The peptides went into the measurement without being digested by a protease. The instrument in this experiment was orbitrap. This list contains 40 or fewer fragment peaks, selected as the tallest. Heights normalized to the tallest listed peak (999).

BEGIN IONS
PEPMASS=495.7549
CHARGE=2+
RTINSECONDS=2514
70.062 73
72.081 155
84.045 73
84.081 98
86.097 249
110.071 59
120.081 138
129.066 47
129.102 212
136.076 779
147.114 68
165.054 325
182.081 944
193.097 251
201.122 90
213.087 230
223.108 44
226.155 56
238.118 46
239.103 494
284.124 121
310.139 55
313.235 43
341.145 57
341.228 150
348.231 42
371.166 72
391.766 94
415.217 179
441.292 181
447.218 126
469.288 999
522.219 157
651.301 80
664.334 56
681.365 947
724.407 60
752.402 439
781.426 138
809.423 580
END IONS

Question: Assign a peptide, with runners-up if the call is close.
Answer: RAIQPDAGY (99%)

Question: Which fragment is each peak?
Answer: 84.05 [immonium Q-NH3] | 86.10 [immonium L/I] | 129.07 [internal AG] | 136.08 [immonium Y] | 182.08 [y1+] | 213.09 [internal PD] | 239.10 [y2+] | 284.12 [internal PDA] | 310.14 [y3+] | 313.24 [a3+] | 341.15 [internal QPD] | 341.23 [b3+] | 441.29 [a4+] | 469.29 [b4+] | 522.22 [y5+] | 664.33 [b6-NH3+] | 681.37 [b6+] | 724.41 [a7+] | 752.40 [b7+] | 781.43 [a8+] | 809.42 [b8+]